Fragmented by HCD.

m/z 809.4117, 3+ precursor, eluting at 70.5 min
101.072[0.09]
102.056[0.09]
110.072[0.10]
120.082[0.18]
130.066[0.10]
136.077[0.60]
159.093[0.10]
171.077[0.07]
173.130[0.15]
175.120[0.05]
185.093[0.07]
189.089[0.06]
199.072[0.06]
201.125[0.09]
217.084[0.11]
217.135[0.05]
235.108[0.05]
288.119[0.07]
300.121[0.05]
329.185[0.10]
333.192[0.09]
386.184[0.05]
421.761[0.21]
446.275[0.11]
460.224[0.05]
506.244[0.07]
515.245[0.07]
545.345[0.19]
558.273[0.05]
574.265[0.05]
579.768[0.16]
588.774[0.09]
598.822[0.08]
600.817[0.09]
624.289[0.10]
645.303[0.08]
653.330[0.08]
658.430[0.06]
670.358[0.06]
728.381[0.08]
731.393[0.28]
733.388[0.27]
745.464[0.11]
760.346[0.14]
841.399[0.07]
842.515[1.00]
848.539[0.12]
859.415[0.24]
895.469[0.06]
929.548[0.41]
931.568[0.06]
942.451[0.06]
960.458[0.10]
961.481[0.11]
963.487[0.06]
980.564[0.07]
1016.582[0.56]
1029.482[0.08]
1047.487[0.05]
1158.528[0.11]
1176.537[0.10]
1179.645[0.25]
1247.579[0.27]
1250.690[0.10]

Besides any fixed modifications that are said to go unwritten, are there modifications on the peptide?
No modification to report.

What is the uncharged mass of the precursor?
The calculation (m/z − 1.00728) × 3 returns 2425.213 Da.

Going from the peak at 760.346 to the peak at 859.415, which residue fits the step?
A difference of 99.069 is observed; it matches valine (V), residue mass 99.068.

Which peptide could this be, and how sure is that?
1) TFHSTWVTSEAYSSPSIVLSAR (confidence 0.99)

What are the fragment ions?
102.06  Imm-E
110.07  Imm-H
120.08  Imm-F
136.08  Imm-Y
159.09  Imm-W
171.08  internal-ST-H2O
173.13  internal-VT-CO
175.12  y1
185.09  internal-SP
189.09  internal-ST
199.07  internal-SE-H2O
201.13  internal-VT
217.08  internal-SE
235.11  internal-AY
288.12  internal-SEA
333.19  y3
386.18  b3
421.76  y8++
446.28  y4
515.25  b9-H2O++
545.35  y5
574.27  b5
579.77  b10-H2O++
588.77  b10++
624.29  b11++
658.43  y6
745.46  y7
760.35  b6
841.40  b7-H2O
842.52  y8
859.42  b7
929.55  y9
942.45  b8-H2O
960.46  b8
1016.58  y10
1029.48  b9-H2O
1158.53  b10-H2O
1176.54  b10
1179.65  y11
1247.58  b11
1250.69  y12

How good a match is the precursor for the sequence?
Compared with the calculated m/z (809.4044), the error amounts to +9.0 ppm.